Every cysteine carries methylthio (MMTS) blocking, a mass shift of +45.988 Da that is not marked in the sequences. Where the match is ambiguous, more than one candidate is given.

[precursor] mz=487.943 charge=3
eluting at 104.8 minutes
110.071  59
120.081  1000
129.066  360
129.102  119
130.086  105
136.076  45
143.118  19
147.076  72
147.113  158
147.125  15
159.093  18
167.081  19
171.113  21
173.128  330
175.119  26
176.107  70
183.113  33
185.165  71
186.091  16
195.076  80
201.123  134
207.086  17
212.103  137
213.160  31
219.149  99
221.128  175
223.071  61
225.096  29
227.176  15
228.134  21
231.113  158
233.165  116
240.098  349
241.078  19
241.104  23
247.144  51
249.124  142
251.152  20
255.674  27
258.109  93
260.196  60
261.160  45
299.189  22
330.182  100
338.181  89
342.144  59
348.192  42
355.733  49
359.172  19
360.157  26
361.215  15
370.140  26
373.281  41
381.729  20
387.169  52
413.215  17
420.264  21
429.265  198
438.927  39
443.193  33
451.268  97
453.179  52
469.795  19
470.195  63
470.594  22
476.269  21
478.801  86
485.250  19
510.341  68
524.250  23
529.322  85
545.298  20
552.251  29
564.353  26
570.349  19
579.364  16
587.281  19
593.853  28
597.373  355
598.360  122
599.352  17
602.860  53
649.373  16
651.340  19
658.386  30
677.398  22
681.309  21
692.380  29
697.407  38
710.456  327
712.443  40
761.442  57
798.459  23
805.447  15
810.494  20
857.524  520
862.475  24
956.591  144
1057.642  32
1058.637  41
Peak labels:
- y1, 147.113
- y2, 260.196
- y3, 373.281
- y4, 510.341
- y4^2, 255.674
- y5, 597.373
- y5^2, 299.189
- y6, 710.456
- y6^2, 355.733
- y7, 857.524
- y7^2, 429.265
- y8, 956.591
- y8^2, 478.801
- y9, 1057.642
- y9^2, 529.322
- y10^2, 602.860
- b2, 258.109
- y1-18, 129.102
- y1-17, 130.086
- y5-18, 579.364
- y7-18^2, 420.264
- y8-18^2, 469.795
- y10-18^2, 593.853
- b2-18, 240.098
- b2-17, 241.078
- b3-18, 387.169
- b5-18, 587.281
- internal TV-28, 173.128
- internal TV-18, 183.113
- internal TV, 201.123
- internal SH-18, 207.086
- internal VF-28, 219.149
- internal FT-28, 221.128
- internal SH, 225.096
- internal LL, 227.176
- internal FT-18, 231.113
- internal FL-28, 233.165
- internal VF, 247.144
- internal FT, 249.124
- internal HL, 251.152
- internal FL, 261.160
- internal FTV-18, 330.182
- internal LSH, 338.181
- internal FTV, 348.192
- internal LSHL, 451.268
- internal FLSH, 485.250
- H immonium, 110.071
- F immonium, 120.081
- y9 13C, 1058.637
Candidate: EQFTVFLSHLLK
Estimated confidence: 99%
PTMs: none | Calculated mass: 1460.8028 Da | Intensity explained: 73% | Backbone bonds with an ion: 10 of 11 | Protein match: MTOR-associated protein MEAK7 (Meak7, A0ABK0LQB5) | Position in protein: 87-98 | Organism: Rattus norvegicus

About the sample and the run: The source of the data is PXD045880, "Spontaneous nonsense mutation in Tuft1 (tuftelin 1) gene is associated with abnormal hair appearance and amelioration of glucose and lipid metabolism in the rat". Source species: Rattus norvegicus. The sample: strain: BXH6 recombinant inbred; material: liver; genotype: wild type. Digestion: trypsin. The measurements used Orbitrap Exploris 480 as the mass spectrometer and HCD for fragmentation.